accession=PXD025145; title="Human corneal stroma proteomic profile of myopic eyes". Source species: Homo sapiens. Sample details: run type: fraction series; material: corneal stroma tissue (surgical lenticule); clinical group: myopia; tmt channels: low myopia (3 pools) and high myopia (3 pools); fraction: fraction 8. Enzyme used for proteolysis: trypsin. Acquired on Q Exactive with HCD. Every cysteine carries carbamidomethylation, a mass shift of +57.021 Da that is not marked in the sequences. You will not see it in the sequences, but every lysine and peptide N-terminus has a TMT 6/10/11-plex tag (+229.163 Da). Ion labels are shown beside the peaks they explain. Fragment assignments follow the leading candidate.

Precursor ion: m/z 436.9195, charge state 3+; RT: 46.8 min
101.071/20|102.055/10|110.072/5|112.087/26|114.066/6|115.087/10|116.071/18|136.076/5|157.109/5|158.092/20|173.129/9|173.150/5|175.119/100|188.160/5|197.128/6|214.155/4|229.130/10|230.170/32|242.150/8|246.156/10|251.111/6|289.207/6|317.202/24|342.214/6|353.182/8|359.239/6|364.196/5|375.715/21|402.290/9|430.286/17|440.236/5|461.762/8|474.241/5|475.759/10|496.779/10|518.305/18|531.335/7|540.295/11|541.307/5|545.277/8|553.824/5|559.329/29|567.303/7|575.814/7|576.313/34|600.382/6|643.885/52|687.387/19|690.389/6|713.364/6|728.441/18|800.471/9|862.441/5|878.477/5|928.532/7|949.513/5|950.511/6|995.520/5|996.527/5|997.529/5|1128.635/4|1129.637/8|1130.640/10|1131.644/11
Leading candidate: unassigned